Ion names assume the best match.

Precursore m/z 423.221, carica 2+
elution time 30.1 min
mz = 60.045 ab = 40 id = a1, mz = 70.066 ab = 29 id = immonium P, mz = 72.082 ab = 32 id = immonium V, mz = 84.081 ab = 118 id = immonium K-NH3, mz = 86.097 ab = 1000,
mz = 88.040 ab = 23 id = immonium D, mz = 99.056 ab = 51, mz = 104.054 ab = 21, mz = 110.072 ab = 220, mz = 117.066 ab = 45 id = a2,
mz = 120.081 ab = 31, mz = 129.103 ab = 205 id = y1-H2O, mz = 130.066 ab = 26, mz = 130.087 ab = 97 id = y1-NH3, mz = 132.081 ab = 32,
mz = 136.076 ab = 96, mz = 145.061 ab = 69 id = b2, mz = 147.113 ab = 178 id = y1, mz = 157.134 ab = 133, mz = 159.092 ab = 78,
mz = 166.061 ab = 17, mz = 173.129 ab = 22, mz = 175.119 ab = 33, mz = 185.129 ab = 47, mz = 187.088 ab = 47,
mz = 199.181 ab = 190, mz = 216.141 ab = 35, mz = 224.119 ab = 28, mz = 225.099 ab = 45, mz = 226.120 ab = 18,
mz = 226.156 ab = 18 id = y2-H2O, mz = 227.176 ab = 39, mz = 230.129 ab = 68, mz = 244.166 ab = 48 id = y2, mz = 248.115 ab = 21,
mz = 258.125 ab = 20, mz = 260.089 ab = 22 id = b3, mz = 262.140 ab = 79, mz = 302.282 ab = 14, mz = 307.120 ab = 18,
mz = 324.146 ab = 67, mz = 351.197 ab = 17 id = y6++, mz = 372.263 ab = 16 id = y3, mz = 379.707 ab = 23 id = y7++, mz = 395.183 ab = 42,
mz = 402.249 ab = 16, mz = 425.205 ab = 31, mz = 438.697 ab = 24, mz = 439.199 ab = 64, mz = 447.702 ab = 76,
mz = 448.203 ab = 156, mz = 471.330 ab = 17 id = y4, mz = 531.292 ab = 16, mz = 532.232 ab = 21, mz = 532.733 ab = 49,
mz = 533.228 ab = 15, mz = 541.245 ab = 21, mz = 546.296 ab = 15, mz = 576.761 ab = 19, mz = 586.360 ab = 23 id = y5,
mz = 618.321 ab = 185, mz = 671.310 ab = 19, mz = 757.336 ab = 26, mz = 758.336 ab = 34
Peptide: SGDDVKPK
Confidence in the match: 98%
Calculated mass: 844.4290 Da
Organism: Ectocarpus siliculosus
Observed mass: 844.427 Da
Residues whose order the peaks leave open: none

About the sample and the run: Sample from Ectocarpus siliculosus. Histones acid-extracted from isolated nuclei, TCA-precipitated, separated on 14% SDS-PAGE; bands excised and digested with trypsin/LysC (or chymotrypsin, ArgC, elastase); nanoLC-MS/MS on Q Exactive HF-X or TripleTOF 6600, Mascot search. Sample details: strain: Ec32; material: histones from isolated nuclei; extract: acid-extracted histones, SDS-PAGE gel band, protease digest. Digestion enzyme: trypsin. The peptide ions were fragmented by HCD; the mass spectrometer was Q Exactive HF-X.